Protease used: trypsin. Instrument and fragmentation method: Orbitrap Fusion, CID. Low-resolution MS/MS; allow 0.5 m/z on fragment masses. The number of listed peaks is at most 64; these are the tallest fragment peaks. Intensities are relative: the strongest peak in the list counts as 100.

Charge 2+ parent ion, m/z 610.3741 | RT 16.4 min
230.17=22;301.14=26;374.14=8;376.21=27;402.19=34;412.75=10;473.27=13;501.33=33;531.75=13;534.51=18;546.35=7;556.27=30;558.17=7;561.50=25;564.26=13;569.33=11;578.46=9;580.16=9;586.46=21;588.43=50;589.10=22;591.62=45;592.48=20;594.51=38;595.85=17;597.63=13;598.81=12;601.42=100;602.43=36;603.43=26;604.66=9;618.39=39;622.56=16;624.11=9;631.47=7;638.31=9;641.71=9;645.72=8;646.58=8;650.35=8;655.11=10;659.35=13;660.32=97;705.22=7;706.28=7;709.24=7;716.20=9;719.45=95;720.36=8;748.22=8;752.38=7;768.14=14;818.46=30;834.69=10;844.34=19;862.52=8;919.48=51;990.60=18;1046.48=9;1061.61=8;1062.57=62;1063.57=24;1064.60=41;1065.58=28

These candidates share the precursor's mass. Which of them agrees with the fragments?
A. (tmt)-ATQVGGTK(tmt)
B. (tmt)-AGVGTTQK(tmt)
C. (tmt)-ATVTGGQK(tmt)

Candidate C. The number of matched b and y ions is 8 for A, 7 for B and 13 for C.

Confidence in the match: 99%
Assignments: b1 (301.14) | a2 (374.14) | y1 (376.21) | b2 (402.19) | a3 (473.27) | b3 (501.33) | precursor-18^2 (601.42) | y4 (618.39) | a5 (631.47) | b5 (659.35) | y5 (719.45) | y5 isotope (720.36) | y6 (818.46) | b7 (844.34) | y7 (919.48)